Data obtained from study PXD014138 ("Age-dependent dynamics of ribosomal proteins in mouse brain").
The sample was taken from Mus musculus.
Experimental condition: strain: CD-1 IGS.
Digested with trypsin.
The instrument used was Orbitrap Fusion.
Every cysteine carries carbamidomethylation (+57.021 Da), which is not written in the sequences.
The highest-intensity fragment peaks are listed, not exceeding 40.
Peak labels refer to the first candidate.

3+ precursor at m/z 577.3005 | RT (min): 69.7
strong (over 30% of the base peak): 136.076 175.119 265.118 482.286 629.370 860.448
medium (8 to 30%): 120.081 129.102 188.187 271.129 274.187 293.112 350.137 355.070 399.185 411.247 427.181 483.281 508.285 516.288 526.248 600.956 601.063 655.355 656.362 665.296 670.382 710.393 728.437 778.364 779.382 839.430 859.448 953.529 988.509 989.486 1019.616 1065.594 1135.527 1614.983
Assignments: y1 +R at 175.119 | y2 +V at 274.187 | y3 +H at 411.247 | y4 +A at 482.286 | y6 +DI at 710.393 | y7 +E at 839.430 | y9 +LL at 1065.594 | b2 +[Formyl]-LE at 271.129 | b3 +Q at 399.185 | b5 +EH at 665.296 | b6 +L at 778.364 | b9 +LED at 1135.527
Candidates:
1. [Formyl]-LEQEHLLEDIAHVR	fairly confident, 90%
Mods: formylation on the N-terminus; Chemical formula: C75H120N22O25; Monoisotopic mass: 1728.8795 Da; Mass error: +0.1 ppm; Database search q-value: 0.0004; Source protein: Neurofilament heavy polypeptide (Nefh, P19246); Protein positions: 167-180; Organism: Mus musculus; Order not fixed by the main ion series: L1-E2, E4-H5